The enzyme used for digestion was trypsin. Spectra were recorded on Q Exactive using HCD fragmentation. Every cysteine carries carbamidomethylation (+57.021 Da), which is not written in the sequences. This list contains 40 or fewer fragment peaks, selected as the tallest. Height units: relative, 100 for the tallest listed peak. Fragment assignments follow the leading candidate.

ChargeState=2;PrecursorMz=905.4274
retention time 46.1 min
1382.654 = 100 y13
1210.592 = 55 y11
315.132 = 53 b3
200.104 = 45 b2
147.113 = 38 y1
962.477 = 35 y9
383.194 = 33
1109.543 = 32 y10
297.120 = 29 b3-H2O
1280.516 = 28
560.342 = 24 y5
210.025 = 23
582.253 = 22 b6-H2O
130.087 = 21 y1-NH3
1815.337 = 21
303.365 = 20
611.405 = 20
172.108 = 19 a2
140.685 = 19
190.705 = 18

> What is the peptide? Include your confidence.
QADIGDTFDDTATQAIK
Assignment confidence: confident, 99%

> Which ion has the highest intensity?
m/z: 1382.654 | Ion: y13 | Description: the last 13 residues (GDTFDDTATQAIK), charge 1+

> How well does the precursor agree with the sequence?
From the calculated m/z, 905.4287, an error of -1.4 ppm follows.

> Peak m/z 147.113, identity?
Peak m/z 147.113 -> y1: the last residue (K), charge 1+.